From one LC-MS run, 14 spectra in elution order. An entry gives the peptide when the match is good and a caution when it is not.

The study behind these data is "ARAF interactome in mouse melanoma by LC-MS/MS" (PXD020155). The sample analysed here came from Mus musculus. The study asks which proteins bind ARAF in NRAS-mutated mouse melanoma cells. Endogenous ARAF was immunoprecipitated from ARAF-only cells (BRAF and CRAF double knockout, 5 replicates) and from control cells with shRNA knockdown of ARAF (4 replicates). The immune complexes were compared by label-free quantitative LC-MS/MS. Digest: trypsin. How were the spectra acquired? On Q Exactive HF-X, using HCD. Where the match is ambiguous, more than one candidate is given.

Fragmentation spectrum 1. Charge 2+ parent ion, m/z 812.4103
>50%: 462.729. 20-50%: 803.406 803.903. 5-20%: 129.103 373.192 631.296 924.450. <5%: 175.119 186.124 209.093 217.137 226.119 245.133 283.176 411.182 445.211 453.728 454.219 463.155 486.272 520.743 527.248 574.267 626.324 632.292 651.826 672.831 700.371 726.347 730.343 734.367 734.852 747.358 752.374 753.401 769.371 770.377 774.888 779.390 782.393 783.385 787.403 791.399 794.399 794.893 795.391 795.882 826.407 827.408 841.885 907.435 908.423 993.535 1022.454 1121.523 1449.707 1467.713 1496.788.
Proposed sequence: LMQLVDHRGGGGGGGGR (0.99)
Marked peaks: y1 +R (175.119) | y8 (574.267) | y9 +G (631.296) | y10 +R (787.403) | y11 +H (924.450) | y11++ (462.729) | y14++ +LVD (626.324) | b2 +LM (245.133) | b3 +Q (373.192) | b4 +L (486.272) | b6 +VD (700.371) | b8 +HR (993.535) | b16 (1449.707) | y10-NH3 (770.377) | y11-NH3 (907.435) | y11-NH3++ (454.219) | y12-NH3 (1022.454) | y13-NH3 (1121.523) | y16-NH3++ (747.358) | a2 (217.137) | precursor-H2O++ (803.406) | precursor-NH3++ (803.903)

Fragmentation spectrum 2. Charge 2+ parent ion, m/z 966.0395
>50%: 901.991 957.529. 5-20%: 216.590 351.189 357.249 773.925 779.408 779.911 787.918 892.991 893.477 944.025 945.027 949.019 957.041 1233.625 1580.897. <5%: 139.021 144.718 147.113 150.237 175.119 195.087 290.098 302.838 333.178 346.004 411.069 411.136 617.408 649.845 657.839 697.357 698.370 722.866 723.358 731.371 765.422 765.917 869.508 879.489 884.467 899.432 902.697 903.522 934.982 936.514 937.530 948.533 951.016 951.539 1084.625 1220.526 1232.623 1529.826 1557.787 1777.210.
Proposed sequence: HGRPGIGATHSSRFIPLK (0.90)
Marked peaks: y1 +K (147.113) | y3 +PL (357.249) | y5 +FI (617.408) | y9 (1084.625) | y15 (1580.897) | b2 +HG (195.087) | b3 +R (351.189) | b13++ (657.839) | b14++ +F (731.371) | b15++ +I (787.918) | b17++ +PL (892.991) | b3-H2O (333.178) | b14-NH3++ (722.866) | b15-NH3++ (779.408) | b17-NH3++ (884.467) | precursor-H2O++ (957.041) | precursor-NH3++ (957.529) | b15-NH3++ iso1 (779.911)

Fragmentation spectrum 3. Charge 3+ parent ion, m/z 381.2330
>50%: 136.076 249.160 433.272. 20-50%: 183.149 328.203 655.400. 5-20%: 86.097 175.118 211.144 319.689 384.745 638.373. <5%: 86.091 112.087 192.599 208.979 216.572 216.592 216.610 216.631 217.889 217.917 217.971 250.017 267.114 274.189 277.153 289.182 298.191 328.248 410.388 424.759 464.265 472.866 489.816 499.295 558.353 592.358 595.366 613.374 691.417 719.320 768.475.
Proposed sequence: YIPLPQRVR (0.99)
Marked peaks: y1 +R (175.118) | y2 +V (274.189) | y4 +QR (558.353) | y5 +P (655.400) | y5++ (328.203) | y6 +L (768.475) | y6++ (384.745) | y7++ +P (433.272) | y7+++ (289.182) | y8++ +I (489.816) | b2 +YI (277.153) | y5-NH3 (638.373) | y5-NH3++ (319.689) | y7-NH3++ (424.759) | a2 (249.160) | internal IP-CO (183.149) | internal IP (211.144) | internal PLPQR (592.358) | L/I immonium (86.097) | R-NH3 immonium (112.087) | Y immonium (136.076)

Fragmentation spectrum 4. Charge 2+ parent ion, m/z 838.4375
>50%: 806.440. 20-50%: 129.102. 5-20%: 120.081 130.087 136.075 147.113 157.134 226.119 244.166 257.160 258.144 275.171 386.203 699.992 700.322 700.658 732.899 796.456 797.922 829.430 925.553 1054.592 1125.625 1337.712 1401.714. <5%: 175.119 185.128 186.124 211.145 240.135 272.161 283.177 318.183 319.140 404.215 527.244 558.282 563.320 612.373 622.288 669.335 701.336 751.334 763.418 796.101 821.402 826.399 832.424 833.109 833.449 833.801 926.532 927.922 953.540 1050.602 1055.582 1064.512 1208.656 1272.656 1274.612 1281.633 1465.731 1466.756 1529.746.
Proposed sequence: ALSLARALEEAM[Oxidation]EQK (0.99)
Marked peaks: y1 +K (147.113) | y2 +Q (275.171) | y3 +E (404.215) | y5 +AM[Oxidation] (622.288) | y6 +E (751.334) | y9 +ALE (1064.512) | b2 +AL (185.128) | b3 +S (272.161) | b6 +LAR (612.373) | b9 +ALE (925.553) | b10 +E (1054.592) | b11 +A (1125.625) | b11++ (563.320) | b12 +M[Oxidation] (1272.656) | b13 +E (1401.714) | b14 +Q (1529.746) | y1-H2O (129.102) | y1-NH3 (130.087) | y2-H2O (257.160) | y2-NH3 (258.144) | y3-H2O (386.203) | y11-NH3 (1274.612) | b13-CH4SO (1337.712) | a2 (157.134) | a3 (244.166) | precursor-CH4SO++ (806.440) | precursor-H2O++ (829.430)

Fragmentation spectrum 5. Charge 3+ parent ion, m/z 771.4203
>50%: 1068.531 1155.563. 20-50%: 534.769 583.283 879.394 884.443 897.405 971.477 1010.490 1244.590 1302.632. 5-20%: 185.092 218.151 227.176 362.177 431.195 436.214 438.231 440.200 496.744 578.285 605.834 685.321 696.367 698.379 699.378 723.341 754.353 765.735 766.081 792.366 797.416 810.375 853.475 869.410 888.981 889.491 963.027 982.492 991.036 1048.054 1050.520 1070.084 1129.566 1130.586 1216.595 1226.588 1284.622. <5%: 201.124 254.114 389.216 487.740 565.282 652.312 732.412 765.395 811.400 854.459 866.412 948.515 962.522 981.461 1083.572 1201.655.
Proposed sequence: GGAVRDRLLQSNPVLEAFGNAK (0.90)
Marked peaks: y2 +AK (218.151) | y4 +GN (389.216) | y9 (948.515) | b14++ (732.412) | b16++ +LE (853.475) | b17++ +A (888.981) | b18++ +F (962.522) | b19++ +G (991.036) | b20++ +N (1048.054) | b21++ +A (1083.572) | y2-NH3 (201.124) | precursor-NH3+++ (765.735) | b18++ iso1 (963.027)
Further peaks fit a co-eluting peptide: YRSASSASSLFSPSSTLFSSSR [z=3] - y4 (436.214) | y5 (583.283) | y6 (696.367) | b7 (723.341) | y7 (797.416) | b8 (810.375) | y8 (884.443) | b9 (897.405) | y9 (971.477) | b10 (1010.490) | y10 (1068.531) | y11 (1155.563) | b12 (1244.590) | y12 (1302.632)

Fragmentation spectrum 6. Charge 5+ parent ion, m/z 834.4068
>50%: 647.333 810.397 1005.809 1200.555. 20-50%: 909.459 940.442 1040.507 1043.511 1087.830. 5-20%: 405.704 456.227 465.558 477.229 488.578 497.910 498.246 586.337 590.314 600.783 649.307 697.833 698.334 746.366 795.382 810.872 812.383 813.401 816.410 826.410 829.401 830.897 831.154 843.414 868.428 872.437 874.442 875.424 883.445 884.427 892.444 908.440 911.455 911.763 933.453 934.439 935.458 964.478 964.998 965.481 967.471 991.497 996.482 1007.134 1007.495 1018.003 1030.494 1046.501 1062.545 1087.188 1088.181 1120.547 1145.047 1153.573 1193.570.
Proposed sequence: GPSRYGPQYGHPPPPPPPPDYGPHADSPVLMVYGLDQSK (0.90)
Marked peaks: y4 (477.229) | y5 +L (590.314) | y6 +G (647.333) | y7 +Y (810.397) | y7++ (405.704) | y8 +V (909.459) | y9 +M (1040.507) | y21++ (1145.047) | y22++ +P (1193.570) | b8 (843.414) | b11 +YGH (1200.555) | b11++ (600.783) | b12++ +P (649.307) | b13++ +P (697.833) | b13+++ (465.558) | b14++ +P (746.366) | b14+++ (497.910) | b20++ (1046.501) | b27+++ (940.442) | b29+++ +PV (1005.809) | b30+++ +L (1043.511) | b31+++ +M (1087.188) | y8-NH3 (892.444) | y19-NH3++ (1030.494) | b7-NH3 (698.334) | b14+++ iso1 (498.246)

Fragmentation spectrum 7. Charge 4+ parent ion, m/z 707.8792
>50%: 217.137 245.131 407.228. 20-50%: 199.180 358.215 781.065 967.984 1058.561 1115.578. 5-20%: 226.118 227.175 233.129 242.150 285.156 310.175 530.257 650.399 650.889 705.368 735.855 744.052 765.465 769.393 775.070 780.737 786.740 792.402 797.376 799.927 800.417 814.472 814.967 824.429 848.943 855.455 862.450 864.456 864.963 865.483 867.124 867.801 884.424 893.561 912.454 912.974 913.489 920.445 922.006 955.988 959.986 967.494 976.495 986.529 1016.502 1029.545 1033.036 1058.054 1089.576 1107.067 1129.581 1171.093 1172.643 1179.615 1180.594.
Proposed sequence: MILIQDGSQNTNVDKPLRIIGDPYK (0.90)
Marked peaks: y2 +YK (310.175) | y3 +P (407.228) | y11++ (650.399) | y14++ +NVD (814.472) | y16++ +NT (922.006) | y18++ +SQ (1029.545) | y19++ +G (1058.054) | y20++ +D (1115.578) | y20+++ (744.052) | y21++ +Q (1179.615) | y21+++ (786.740) | y22+++ +I (824.429) | b2 +MI (245.131) | b3 +L (358.215) | y16-NH3++ (913.489) | y20-NH3++ (1107.067) | y21-NH3++ (1171.093) | a2 (217.137) | internal IL-CO (199.180) | internal IL (227.175) | internal IQ (242.150) | y14++ iso1 (814.967) | y19++ iso1 (1058.561)

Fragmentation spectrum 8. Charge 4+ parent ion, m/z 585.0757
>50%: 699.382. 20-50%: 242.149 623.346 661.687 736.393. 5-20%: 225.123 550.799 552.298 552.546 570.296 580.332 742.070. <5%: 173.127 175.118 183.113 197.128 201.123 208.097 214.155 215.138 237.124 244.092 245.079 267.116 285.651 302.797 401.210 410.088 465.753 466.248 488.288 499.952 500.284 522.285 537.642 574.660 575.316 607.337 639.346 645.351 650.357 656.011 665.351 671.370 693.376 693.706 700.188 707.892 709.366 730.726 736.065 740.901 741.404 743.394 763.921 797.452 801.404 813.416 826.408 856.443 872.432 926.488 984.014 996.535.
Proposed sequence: LQIDEQLRQIGLGFRPPGSGR (0.99)
Marked peaks: y1 +R (175.118) | y5++ (237.124) | y6 +P (570.296) | y6++ (285.651) | y9++ +GFR (465.753) | y10++ +L (522.285) | y11++ +G (550.799) | y12++ +I (607.337) | y13++ +Q (671.370) | y14+++ +R (499.952) | y15+++ +L (537.642) | y16+++ +Q (580.332) | y17+++ +E (623.346) | y18+++ +D (661.687) | y19+++ +I (699.382) | y20+++ +Q (742.070) | b2 +LQ (242.149) | b8 (996.535) | y6-H2O (552.298) | y7-NH3 (709.366) | y8-NH3 (856.443) | y14-NH3++ (740.901) | b2-NH3 (225.123) | b11-NH3++ (639.346) | b14-H2O++ (797.452) | a2 (214.155) | y14+++ iso1 (500.284) | y14-NH3++ iso1 (741.404)

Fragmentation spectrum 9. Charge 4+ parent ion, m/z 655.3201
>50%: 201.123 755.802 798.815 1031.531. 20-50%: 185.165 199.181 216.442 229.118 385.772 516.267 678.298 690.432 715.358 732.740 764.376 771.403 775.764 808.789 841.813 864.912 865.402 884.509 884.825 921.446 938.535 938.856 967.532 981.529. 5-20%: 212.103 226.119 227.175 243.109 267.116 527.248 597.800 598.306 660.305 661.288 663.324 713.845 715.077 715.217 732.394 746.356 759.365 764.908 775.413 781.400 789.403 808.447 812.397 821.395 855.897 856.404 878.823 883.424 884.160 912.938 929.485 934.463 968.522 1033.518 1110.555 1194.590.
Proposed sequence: DLYANTVLSGGTTMYPGIADRM[Oxidation]QK (0.45); or DLYANTVLSGGTTMYPGLADRM[Oxidation]QK (0.45)
I/L variants: identical fragment masses.
Marked peaks for the leading candidate: y6 (764.376) | y8 +GI (934.463) | y9 +P (1031.531) | y9++ (516.267) | y10 +Y (1194.590) | y10++ (597.800) | y11++ +M (663.324) | y12++ +T (713.845) | y15++ +GGT (821.395) | y16++ +S (864.912) | y17++ +L (921.446) | b2 +DL (229.118) | b6 (678.298) | y6-H2O (746.356) | y9-CH4SO (967.532) | y15-H2O++ (812.397) | y16-H2O++ (855.897) | y16-NH3++ (856.404) | y17-NH3++ (912.938) | b6-H2O (660.305) | b6-NH3 (661.288) | b7-H2O (759.365) | a2 (201.123) | y10++ iso1 (598.306)

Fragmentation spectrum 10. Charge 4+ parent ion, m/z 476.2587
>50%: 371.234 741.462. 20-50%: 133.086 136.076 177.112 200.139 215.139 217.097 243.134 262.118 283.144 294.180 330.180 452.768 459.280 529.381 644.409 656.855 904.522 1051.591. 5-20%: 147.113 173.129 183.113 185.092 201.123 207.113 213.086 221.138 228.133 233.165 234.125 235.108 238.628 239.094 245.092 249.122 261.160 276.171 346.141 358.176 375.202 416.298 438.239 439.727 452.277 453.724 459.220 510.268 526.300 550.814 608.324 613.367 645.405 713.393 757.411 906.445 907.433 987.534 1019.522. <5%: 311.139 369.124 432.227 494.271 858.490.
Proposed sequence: IEFSLPDLEGRTHIFK (0.99)
Marked peaks: y1 +K (147.113) | y2 +F (294.180) | y7 (858.490) | y8 +E (987.534) | y8++ (494.271) | y9++ +L (550.814) | y10++ +D (608.324) | y11++ +P (656.855) | y11+++ (438.239) | y12++ +L (713.393) | b2 +IE (243.134) | y2-H2O (276.171) | b4-H2O (459.220) | a2 (215.139)
Further peaks fit a co-eluting peptide: FNIFYPDLIRK [z=3] - b2 (262.118) | b3 (375.202) | y3 (416.298) | y4 (529.381) | y5 (644.409) | y6 (741.462) | y7 (904.522) | y8 (1051.591)

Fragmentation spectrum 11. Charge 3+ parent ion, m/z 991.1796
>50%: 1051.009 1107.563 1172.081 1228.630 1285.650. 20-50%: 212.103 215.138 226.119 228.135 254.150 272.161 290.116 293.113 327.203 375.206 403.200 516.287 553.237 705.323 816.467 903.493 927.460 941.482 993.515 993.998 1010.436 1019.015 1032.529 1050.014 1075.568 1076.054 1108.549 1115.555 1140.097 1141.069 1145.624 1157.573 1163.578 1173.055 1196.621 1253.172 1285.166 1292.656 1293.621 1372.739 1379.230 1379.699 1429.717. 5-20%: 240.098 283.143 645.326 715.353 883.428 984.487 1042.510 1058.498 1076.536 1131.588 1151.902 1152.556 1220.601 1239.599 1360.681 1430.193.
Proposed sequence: ITGMLLEIDNSELLHM[Oxidation]LESPESLRSK (0.99)
Marked peaks: y7 (816.467) | y8 +S (903.493) | y9 +E (1032.529) | y10 +L (1145.624) | y11 +M[Oxidation] (1292.656) | y12++ +H (715.353) | y17++ (993.515) | y18++ +D (1051.009) | y19++ +I (1107.563) | y20++ +E (1172.081) | y21++ +L (1228.630) | y22++ +L (1285.166) | b2 +IT (215.138) | b3 +G (272.161) | b4 +M (403.200) | b5 +L (516.287) | b13 (1429.717) | y16-H2O++ (927.460) | y17-H2O++ (984.487) | y18-CH4SO++ (1019.015) | y18-NH3++ (1042.510) | y19-CH4SO++ (1075.568) | y20-NH3++ (1163.578) | y21-CH4SO++ (1196.621) | y22-CH4SO++ (1253.172) | b3-H2O (254.150) | b24-H2O++ (1360.681) | a4 (375.206) | internal TGM (290.116)

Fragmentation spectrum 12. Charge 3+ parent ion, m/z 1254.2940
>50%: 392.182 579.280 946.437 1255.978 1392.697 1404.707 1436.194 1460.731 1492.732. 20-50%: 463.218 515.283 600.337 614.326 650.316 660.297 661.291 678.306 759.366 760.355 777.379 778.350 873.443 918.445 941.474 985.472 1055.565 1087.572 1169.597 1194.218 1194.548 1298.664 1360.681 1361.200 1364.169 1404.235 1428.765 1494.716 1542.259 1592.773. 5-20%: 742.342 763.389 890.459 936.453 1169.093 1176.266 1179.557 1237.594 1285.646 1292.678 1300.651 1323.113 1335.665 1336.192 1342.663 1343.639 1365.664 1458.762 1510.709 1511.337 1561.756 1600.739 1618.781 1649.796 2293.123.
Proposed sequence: DLYANTVLSGGTTMYPGIADRMQKEITALAPSTM[Oxidation]K (0.45); or DLYANTVLSGGTTMYPGLADRMQKEITALAPSTM[Oxidation]K (0.45)
I/L variants: identical fragment masses.
Marked peaks for the leading candidate: y5 (579.280) | y6 +A (650.316) | y7 +L (763.389) | y20++ (1087.572) | y21++ +Y (1169.093) | y24++ +TTM (1335.665) | y25++ +G (1364.169) | y26++ +G (1392.697) | y27++ +S (1436.194) | y28++ +L (1492.732) | y29++ +V (1542.259) | y31++ +NT (1649.796) | b3 +DLY (392.182) | b4 +A (463.218) | b6 +NT (678.306) | b7 +V (777.379) | b8 +L (890.459) | y5-CH4SO (515.283) | y9-NH3 (918.445) | y20-CH4SO++ (1055.565) | y26-CH4SO++ (1360.681) | b6-H2O (660.297) | b6-NH3 (661.291) | b7-H2O (759.366) | b7-NH3 (760.355) | b8-NH3 (873.443) | b26-H2O++ (1404.707) | y21++ iso1 (1169.597)

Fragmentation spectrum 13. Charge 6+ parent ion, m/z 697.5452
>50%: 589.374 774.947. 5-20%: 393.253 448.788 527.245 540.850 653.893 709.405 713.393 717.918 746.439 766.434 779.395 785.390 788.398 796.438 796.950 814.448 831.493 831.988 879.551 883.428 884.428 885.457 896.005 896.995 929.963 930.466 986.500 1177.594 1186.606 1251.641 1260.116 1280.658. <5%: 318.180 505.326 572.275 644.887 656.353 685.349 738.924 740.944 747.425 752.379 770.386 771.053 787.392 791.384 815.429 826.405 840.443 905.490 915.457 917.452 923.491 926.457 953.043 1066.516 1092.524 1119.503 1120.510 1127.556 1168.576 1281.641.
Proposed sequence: LGFYGLHESDLDKVFHLPTTTFIGGQEPALPLREIIR (0.90)
Marked peaks: y7++ (448.788) | y8++ +L (505.326) | y9++ +A (540.850) | y10++ +P (589.374) | y10+++ (393.253) | y11++ +E (653.893) | y12++ +Q (717.918) | y13++ +G (746.439) | y14++ +G (774.947) | y15++ +I (831.493) | b3 +LGF (318.180) | b7 (788.398) | b8 +E (917.452) | b10 +SD (1119.503) | b16++ (929.963) | b17++ +L (986.500) | b21++ (1186.606) | b22++ +F (1260.116) | y7-NH3 (879.551) | y11-H2O++ (644.887) | y12-NH3++ (709.405) | y14-NH3++ (766.434) | y16-H2O++ (896.005) | b7-H2O (770.386) | b14-NH3++ (779.395) | b20-NH3++ (1127.556) | b21-H2O++ (1177.594) | b22-NH3++ (1251.641) | y15++ iso1 (831.988) | b16++ iso1 (930.466) | b10 iso1 (1120.510)

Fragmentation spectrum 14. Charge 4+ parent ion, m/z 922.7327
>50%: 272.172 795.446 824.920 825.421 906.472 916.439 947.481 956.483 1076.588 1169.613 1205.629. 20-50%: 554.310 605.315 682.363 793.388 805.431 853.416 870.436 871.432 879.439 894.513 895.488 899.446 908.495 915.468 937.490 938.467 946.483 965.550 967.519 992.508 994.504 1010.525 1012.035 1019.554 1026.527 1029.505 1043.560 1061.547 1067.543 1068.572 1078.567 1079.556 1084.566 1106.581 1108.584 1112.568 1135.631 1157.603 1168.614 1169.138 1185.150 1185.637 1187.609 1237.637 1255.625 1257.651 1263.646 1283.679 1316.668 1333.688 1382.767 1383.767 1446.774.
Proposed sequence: QITVEELVRSQVMDEATALQLQEGLTSIEEVTK (0.90)
Marked peaks: y5 (605.315) | y7 +SI (805.431) | y8 +T (906.472) | y9 +L (1019.554) | y10 +G (1076.588) | y11 +E (1205.629) | y12 +Q (1333.688) | y13 +L (1446.774) | b12 (1382.767) | b15++ +MDE (879.439) | y11-H2O (1187.609) | y12-NH3 (1316.668) | y20-NH3++ (1079.556) | b8-NH3 (895.488) | b15-H2O++ (870.436) | b17-H2O++ (956.483) | b20-H2O++ (1112.568) | b21-NH3++ (1169.613) | b12 iso1 (1383.767)